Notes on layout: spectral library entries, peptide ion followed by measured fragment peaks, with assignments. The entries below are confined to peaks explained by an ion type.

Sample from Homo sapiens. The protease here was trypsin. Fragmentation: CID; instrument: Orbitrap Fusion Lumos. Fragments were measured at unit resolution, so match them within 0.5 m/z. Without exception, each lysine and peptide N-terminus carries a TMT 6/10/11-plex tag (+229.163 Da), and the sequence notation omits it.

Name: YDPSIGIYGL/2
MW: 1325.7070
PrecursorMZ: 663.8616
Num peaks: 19
352.06 46 y3
353.08 6 y3 13C
465.09 4 y4
508.11 18 b2
522.14 23 y5
523.18 5 y5 13C
605.22 9 b3
635.22 14 y6
654.90 60 precursor-H2O^2+
674.17 5 b4-H2O
692.19 12 b4
787.22 6 b5-H2O
805.31 37 b5
806.30 9 b5 13C
819.32 4 y8
862.37 17 b6
863.35 4 b6 13C
975.42 100 b7
976.43 33 b7 13C
Conf.: 99%

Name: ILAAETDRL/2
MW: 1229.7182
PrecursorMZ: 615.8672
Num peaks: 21
288.23 56 y2
315.29 19 a1
343.20 39 b1
456.19 32 b2
504.12 45 y4
505.03 6 y4 13C
527.32 34 b3
550.48 92 b8^2+
598.22 45 b4
599.22 9 b4 13C
606.84 56 precursor-H2O^2+
633.04 8 y5
704.26 21 y6
727.29 74 b5
728.41 13 b5 13C
775.25 39 y7
776.33 10 y7 13C
828.47 15 b6
888.53 95 y8
943.37 100 b7
944.43 19 b7 13C
Conf.: 99%

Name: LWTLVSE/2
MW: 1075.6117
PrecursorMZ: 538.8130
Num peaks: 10
235.20 44 y2
334.16 6 y3
529.75 27 precursor-H2O^2+
630.26 3 b3
743.37 23 b4
744.37 4 b4 13C
842.44 100 b5
843.39 28 b5 13C
929.41 16 b6
930.42 5 b6 13C
Conf.: 98%